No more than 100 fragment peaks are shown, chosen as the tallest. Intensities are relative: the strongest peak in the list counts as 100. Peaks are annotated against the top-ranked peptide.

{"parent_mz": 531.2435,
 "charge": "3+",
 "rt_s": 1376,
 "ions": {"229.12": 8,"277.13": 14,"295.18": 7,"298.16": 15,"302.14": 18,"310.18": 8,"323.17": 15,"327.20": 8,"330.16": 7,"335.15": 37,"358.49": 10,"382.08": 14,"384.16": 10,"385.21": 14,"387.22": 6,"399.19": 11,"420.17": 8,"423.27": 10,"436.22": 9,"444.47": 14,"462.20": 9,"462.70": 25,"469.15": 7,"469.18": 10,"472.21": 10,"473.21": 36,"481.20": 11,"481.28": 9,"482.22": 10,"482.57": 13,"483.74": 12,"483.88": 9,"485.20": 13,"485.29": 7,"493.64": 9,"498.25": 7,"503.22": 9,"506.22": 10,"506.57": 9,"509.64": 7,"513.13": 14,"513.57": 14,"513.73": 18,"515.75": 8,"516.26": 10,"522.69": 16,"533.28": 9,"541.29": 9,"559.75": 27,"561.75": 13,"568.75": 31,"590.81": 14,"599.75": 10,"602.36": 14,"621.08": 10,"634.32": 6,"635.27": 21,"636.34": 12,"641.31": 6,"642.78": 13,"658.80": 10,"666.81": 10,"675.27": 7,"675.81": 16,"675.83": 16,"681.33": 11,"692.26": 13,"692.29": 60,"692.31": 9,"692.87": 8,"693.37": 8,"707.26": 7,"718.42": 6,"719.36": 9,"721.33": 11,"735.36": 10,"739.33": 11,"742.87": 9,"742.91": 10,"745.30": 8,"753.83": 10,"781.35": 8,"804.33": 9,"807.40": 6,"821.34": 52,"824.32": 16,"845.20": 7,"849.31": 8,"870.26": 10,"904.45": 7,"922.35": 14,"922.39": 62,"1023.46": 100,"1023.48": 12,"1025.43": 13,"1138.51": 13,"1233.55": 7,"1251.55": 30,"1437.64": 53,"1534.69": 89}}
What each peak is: {"335.15": "y2 +C(+57.02)R", "472.21": "y3 +H", "635.27": "y4 +Y", "692.29": "y5 +G", "821.34": "y6 +E", "922.39": "y7 +T", "568.75": "y9++ +LT", "1251.55": "y10 +D", "675.81": "y11++ +V", "1437.64": "y12 +S", "1534.69": "y13 +P", "675.27": "y5-NH3", "559.75": "y9-H2O++", "1233.55": "y10-H2O", "666.81": "y11-H2O++", "323.17": "b4-H2O", "302.14": "int. SVD", "330.16": "int. DLT", "399.19": "int. PSVD"}
Matches:
1) GPSVDLTTEGYHC(+57.02)R (high, 99%)
Modifications: carbamidomethylation on C13
Chemical formula: C66H102N20O24S
Monoisotopic mass: 1590.7097 Da
Mass error: -0.6 ppm
Matched intensity: 37%
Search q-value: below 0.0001
Protein match: DNA polymerase III subunit gamma/tau (dnaX, A0A0H3C6E2)
Precursor neutral mass: 1590.709 Da

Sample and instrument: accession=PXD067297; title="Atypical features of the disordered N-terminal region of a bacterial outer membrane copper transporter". The analysed material came from Caulobacter vibrioides NA1000. The proteins had been digested by trypsin. Measured on timsTOF Pro.